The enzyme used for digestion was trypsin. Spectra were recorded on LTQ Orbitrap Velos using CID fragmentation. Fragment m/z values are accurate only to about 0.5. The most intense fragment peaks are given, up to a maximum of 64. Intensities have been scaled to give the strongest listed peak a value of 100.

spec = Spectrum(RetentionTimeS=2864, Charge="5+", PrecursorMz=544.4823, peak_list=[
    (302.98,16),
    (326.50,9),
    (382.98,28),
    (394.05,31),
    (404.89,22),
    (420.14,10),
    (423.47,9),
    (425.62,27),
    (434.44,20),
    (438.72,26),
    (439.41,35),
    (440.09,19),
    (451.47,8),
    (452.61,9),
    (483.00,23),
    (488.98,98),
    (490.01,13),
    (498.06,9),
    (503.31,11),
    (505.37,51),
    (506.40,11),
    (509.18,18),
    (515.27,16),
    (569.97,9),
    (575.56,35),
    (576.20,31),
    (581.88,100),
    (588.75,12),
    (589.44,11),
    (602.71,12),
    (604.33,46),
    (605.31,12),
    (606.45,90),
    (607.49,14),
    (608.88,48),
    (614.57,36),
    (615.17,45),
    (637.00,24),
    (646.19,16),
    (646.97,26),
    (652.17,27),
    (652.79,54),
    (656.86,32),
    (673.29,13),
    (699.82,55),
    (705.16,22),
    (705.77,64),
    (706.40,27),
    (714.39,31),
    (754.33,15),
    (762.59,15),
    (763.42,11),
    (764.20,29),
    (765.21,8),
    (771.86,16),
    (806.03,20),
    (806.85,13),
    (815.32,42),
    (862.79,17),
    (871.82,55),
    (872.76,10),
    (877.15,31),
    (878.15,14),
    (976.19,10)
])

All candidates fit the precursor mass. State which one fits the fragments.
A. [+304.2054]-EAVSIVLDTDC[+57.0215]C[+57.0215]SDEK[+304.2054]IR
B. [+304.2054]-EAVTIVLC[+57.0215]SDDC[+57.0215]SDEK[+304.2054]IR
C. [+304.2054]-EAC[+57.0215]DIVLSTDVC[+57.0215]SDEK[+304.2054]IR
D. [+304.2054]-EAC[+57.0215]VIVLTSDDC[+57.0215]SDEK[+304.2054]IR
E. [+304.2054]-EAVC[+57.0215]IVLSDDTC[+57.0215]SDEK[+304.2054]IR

Best fit: E
b and y ions that find a matching peak: 9 for A, 11 for B, 12 for C, 16 for D and 22 for E.

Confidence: very strong
Fragment assignments: 505.37 [b2], 506.40 [b2 iso1], 576.20 [a3], 581.88 [y12^3], 604.33 [b3], 605.31 [b3 iso1], 606.45 [y7^2], 614.57 [y13^3], 646.19 [b9^2], 656.86 [y8^2], 714.39 [y9^2], 754.33 [b11^2], 764.20 [b4], 765.21 [b4 iso1], 771.86 [y10^2], 815.32 [y11^2], 871.82 [y12^2]